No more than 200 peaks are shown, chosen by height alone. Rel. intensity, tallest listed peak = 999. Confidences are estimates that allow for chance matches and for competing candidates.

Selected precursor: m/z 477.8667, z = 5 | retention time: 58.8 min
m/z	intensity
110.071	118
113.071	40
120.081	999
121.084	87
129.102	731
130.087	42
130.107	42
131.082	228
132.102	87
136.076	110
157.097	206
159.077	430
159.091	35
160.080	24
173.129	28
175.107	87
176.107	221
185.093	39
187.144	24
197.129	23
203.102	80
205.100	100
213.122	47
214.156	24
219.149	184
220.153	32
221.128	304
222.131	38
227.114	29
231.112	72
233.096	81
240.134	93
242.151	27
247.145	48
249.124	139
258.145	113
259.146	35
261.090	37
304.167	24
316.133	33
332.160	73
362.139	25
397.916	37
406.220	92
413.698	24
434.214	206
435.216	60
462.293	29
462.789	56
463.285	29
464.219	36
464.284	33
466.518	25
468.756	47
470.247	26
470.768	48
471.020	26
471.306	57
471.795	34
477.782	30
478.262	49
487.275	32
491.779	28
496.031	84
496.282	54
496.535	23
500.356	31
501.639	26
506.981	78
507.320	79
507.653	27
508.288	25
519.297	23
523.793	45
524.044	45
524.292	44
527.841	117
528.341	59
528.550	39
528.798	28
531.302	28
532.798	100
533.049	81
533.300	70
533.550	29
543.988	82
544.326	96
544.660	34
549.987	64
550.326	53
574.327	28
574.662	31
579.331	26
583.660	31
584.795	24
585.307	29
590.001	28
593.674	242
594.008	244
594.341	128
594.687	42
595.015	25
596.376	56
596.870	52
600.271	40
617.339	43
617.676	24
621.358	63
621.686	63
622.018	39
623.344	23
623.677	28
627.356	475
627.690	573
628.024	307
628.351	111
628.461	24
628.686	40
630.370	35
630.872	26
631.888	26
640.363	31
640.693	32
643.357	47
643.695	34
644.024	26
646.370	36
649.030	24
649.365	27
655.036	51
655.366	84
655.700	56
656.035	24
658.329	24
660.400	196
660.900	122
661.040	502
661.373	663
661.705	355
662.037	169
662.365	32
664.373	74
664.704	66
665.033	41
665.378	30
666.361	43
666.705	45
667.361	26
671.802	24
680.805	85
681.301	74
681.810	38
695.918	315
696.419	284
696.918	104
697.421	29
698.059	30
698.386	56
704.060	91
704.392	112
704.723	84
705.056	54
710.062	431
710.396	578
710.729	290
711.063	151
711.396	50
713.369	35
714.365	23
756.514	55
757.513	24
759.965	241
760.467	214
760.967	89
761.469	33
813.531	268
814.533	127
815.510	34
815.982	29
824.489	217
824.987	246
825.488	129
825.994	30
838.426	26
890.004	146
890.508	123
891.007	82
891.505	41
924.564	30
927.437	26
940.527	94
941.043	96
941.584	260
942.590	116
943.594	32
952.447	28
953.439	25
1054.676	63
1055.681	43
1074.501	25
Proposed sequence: TGVFTTMEKAGAHLQGGAKRVII
Assignment confidence: 0.99
Modified residues: none
Matched intensity: 72%
Bond coverage: 17 of 22
Order not fixed by the main ion series: T1-G2, G17-K19, R20-I22
Fragment matches:
m/z 110.071: imm. H
m/z 120.081: imm. F
m/z 121.084: imm. F iso1
m/z 129.102: internal GV-CO
m/z 130.107: internal GV-CO iso1
m/z 131.082: a2
m/z 132.102: y1
m/z 157.097: internal GV
m/z 159.077: b2
m/z 160.080: b2 iso1
m/z 175.107: internal TT-CO
m/z 185.093: internal TT-H2O
m/z 203.102: internal TT
m/z 205.100: internal TM-CO
m/z 214.156: internal LQ-CO
m/z 219.149: internal VF-CO
m/z 220.153: internal VF-CO iso1
m/z 221.128: internal FT-CO
m/z 222.131: internal FT-CO iso1
m/z 231.112: internal FT-H2O
m/z 233.096: internal TM
m/z 240.134: b3-H2O
m/z 242.151: internal LQ
m/z 247.145: internal VF
m/z 249.124: internal FT
m/z 258.145: b3
m/z 259.146: b3 iso1
m/z 261.090: internal ME
m/z 304.167: internal GVF
m/z 362.139: internal TME
m/z 397.916: y11+++
m/z 462.789: y9-NH3++
m/z 464.284: y14+++
m/z 500.356: y4
m/z 506.981: y15+++
m/z 507.320: y15+++ iso1
m/z 507.653: y15+++ iso2
m/z 527.841: y10++
m/z 528.341: y10++ iso1
m/z 593.674: y17+++
m/z 594.008: y17+++ iso1
m/z 594.341: y17+++ iso2
m/z 596.376: y11++
m/z 627.356: y18+++
m/z 627.690: y18+++ iso1
m/z 628.024: y18+++ iso2
m/z 631.888: y12++
m/z 660.400: y13++
m/z 660.900: y13++ iso1
m/z 661.040: y19+++
m/z 661.373: y19+++ iso1
m/z 661.705: y19+++ iso2
m/z 662.037: y19+++ iso3
m/z 695.918: y14++
m/z 696.419: y14++ iso1
m/z 696.918: y14++ iso2
m/z 697.421: y14++ iso3
m/z 710.062: y20+++
m/z 710.396: y20+++ iso1
m/z 710.729: y20+++ iso2
m/z 711.063: y20+++ iso3
m/z 756.514: y7
m/z 757.513: y7 iso1
m/z 759.965: y15++
m/z 760.467: y15++ iso1
m/z 760.967: y15++ iso2
m/z 761.469: y15++ iso3
m/z 813.531: y8
m/z 814.533: y8 iso1
m/z 824.489: y16++
m/z 824.987: y16++ iso1
m/z 825.488: y16++ iso2
m/z 825.994: y16++ iso3
m/z 890.004: y17++
m/z 890.508: y17++ iso1
m/z 891.007: y17++ iso2
m/z 891.505: y17++ iso3
m/z 924.564: y9-NH3
m/z 940.527: y18++
m/z 941.584: y9
m/z 942.590: y9 iso1
m/z 943.594: y9 iso2
m/z 1054.676: y10
m/z 1055.681: y10 iso1

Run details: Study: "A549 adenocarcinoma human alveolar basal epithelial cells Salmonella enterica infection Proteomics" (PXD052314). Species in the dataset: Escherichia coli and Homo sapiens. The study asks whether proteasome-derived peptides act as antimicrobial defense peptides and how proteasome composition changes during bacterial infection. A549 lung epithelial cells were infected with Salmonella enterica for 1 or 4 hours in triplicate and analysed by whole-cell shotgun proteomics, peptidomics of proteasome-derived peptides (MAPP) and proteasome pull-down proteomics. Conditions of this sample: strain: A549; material: cells. There was no protease digestion in this experiment. The instrument was Orbitrap Exploris 480, and the fragmentation method was HCD.